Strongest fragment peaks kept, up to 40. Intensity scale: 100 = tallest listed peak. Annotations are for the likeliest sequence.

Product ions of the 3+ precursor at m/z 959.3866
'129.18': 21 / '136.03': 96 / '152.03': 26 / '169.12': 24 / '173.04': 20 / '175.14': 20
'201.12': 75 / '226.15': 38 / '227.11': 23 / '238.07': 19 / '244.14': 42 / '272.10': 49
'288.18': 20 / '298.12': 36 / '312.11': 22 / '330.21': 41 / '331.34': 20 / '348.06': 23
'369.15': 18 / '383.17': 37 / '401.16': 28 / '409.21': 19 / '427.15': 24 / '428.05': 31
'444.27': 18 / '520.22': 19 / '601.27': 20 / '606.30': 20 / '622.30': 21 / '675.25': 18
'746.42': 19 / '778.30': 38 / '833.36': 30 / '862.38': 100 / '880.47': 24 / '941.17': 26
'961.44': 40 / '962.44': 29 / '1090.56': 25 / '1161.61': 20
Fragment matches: -
Leading candidate: not identified

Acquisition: This one is from Mus musculus. The mass spectrometer was Orbitrap Fusion Lumos. Fragment tolerance: 0.5 m/z.